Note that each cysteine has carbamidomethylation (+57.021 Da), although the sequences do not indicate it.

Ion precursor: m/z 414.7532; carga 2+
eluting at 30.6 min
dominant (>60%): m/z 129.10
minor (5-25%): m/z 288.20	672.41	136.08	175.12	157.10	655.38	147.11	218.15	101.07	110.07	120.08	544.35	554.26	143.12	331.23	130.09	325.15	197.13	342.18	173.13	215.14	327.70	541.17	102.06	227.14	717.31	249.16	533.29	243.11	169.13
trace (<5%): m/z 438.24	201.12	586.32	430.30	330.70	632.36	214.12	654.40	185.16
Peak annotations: y1 = 147.11, y2 = 218.15, y3 = 331.23, y4 = 430.30, y5 = 544.35, y6 = 672.41, b2 = 157.10, y1-NH3 = 130.09, y2-NH3 = 201.12, y6-NH3 = 655.38, a2 = 129.10, NV internal = 214.12, QN internal = 243.11, VQN internal = 342.18, imm. Q = 101.07
What it could be:
1. GVQNVLAK, 0.99
Modified residues: none
Formula: C36H65N11O11
Monoisotopic mass: 827.4865 Da
Precursor error: +6.4 ppm
Bond coverage: 6 of 7
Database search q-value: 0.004
Observed mass: 827.492 Da
Order not fixed by the main ion series: G1-V2

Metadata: The protein sample was treated with trypsin for digestion. Measured on Q Exactive (HCD).